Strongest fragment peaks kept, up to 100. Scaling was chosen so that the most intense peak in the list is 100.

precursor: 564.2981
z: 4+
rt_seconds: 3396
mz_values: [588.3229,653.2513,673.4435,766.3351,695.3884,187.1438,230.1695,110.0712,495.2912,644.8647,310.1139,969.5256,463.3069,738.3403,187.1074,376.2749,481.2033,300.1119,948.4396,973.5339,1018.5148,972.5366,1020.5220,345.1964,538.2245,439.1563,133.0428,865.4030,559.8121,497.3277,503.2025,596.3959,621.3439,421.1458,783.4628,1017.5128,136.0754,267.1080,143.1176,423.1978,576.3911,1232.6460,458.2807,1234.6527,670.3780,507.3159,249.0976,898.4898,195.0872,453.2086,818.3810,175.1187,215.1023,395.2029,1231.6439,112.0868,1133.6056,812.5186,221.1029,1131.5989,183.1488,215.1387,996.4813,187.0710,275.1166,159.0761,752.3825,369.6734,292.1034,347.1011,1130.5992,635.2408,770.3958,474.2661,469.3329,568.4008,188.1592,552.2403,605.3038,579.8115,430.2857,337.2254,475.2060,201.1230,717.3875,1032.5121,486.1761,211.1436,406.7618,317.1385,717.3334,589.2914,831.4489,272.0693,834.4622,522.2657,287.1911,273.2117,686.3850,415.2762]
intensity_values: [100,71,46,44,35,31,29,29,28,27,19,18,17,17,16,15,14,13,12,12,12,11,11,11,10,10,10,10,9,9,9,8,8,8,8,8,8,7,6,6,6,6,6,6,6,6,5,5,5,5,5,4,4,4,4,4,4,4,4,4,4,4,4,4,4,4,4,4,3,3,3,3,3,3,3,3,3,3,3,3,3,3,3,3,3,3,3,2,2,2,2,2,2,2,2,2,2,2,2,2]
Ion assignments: Imm-H at 110.0712, Imm-R-NH3 at 112.0868, Imm-C(cam) at 133.0428, internal GE-CO at 159.0761, internal PL-CO at 183.1488, internal GE at 187.0710, a2+ at 187.1074, internal TI-CO at 187.1438, internal HG at 195.0872, internal VT at 201.1230, internal PL at 211.1436, b2+ at 215.1023, internal TI at 215.1387, tag ion at 230.1695, internal EH-H2O at 249.0976, internal EH at 267.1080, internal HGD at 310.1139, internal C(+57.02)R at 317.1385, y4++ at 337.2254, internal GEC(+57.02) at 347.1011, y1+ at 376.2749, y5-NH3++ at 406.7618, y5++ at 415.2762, internal VEHG at 423.1978, internal EHGD at 439.1563, a4+ at 453.2086, y2+ at 463.3069, b4+ at 481.2033, y6++ at 495.2912, internal GEC(+57.02)R at 503.2025, b5+ at 538.2245, y7++ at 559.8121, y3+ at 576.3911, y8-NH3++ at 579.8115, y8++ at 588.3229, b6-H2O+ at 635.2408, y9++ at 644.8647, b6+ at 653.2513, y4+ at 673.4435, y10-H2O++ at 686.3850, y10++ at 695.3884, a7+ at 738.3403, b7+ at 766.3351, y5-NH3+ at 812.5186, b8+ at 865.4030, b9-H2O+ at 948.4396
Putative peptide: DVEHGDIVTIGEC(+57.02)RPLSK(+229.16)
ID confidence: 0.99
Chemical formula: C93[13C]4H161N26[15N]O32S
Theoretical neutral mass: 2253.1626 Da
Explained intensity: 71%
Bond coverage: 15 of 17
Observed mass: 2253.163 Da
Residues the ladder does not order: D1-V2, E3-H4

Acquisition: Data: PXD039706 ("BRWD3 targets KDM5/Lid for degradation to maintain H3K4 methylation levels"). Organism: Drosophila melanogaster. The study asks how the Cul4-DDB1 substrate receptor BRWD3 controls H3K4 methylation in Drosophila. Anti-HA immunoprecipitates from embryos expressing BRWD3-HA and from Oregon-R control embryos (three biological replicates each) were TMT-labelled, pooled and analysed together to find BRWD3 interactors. Sample details: material: embryos; time: 18-24 h after egg laying; extract: anti-HA immunoprecipitation; mixed conditions: BRWD3-HA IP and Oregon-R control IP, 3 replicates each. The protease here was trypsin. Instrument: Orbitrap Fusion; fragmentation: HCD.